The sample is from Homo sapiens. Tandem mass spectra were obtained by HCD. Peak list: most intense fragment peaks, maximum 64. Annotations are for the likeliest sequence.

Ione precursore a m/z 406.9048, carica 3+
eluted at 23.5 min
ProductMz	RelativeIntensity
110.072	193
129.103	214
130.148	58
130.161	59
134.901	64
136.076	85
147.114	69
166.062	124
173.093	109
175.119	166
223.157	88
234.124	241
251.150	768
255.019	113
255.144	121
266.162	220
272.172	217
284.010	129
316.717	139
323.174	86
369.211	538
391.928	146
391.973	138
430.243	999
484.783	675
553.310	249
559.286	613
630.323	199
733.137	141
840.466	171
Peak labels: 175.119: y1, 272.172: y2, 430.243: y4, 559.286: y5, 630.323: y6, 840.466: y8, 484.783: y9²⁺, 553.310: y10²⁺, 369.211: y10³⁺, 251.150: b2, 255.144: y2-NH3, 223.157: a2, 266.162: int. HK, 110.072: Imm-H
Match: LHKPLAEGTPR
How sure: very high, 99%
Alternatives: nothing close
Formula: C54H91N17O15
Cleavages seen: 8 of 10
From protein: DNA-binding protein Ikaros (IKZF1, Q13422)
Taxon: Homo sapiens
Measured neutral mass: 1217.693 Da